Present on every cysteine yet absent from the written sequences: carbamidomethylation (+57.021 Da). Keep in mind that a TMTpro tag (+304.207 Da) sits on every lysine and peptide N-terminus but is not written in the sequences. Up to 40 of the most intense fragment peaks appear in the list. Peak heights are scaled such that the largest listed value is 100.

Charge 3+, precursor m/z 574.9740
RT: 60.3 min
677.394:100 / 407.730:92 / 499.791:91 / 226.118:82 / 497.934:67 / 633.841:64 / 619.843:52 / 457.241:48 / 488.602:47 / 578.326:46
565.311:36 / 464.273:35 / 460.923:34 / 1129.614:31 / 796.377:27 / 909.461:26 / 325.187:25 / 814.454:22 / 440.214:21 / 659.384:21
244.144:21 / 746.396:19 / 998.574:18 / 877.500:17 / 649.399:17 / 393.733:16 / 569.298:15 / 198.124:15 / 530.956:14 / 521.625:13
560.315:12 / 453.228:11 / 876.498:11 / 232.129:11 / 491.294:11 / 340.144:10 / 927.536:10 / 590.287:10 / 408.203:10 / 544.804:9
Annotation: int. PQ-CO at 198.124, int. PQ at 226.118, y2 at 232.129, int. PQV at 325.187, int. AMH at 340.144, b4^2+ at 407.730, y4-NH3 at 440.214, int. HIAM at 453.228, y4 at 457.241, b5^2+ at 464.273, b1 at 491.294, b6^2+ at 499.791, b2-H2O at 560.315, b7^2+ at 565.311, parent-NH3^3+ at 569.298, b2 at 578.326, b8^2+ at 633.841, a3 at 649.399, b3-H2O at 659.384, b3 at 677.394, b10^2+ at 746.396, y7 at 796.377, b4 at 814.454, y8 at 909.461, b5 at 927.536, b6 at 998.574, b7 at 1129.614
Hits:
1. WSVHIAMHPQVN | confident, 99%
Calculated mass: 1721.8996 Da
Precursor mass error: +0.3 ppm
Intensity explained: 74%
Backbone bonds with an ion: 9 of 11
From protein: Fascin (Fscn1, Q61553)
Location: 132-143
Observed mass: 1721.900 Da
Peptide ends: one end was not made by the enzyme
Order taken from the database: P9-Q10, V11-N12

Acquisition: Source organism: Mus musculus. Conditions of this sample: extract: streptavidin-enriched biotinylated proteins; fraction: fraction 10. The protein sample was treated with trypsin for digestion. Precursor fragmentation: HCD.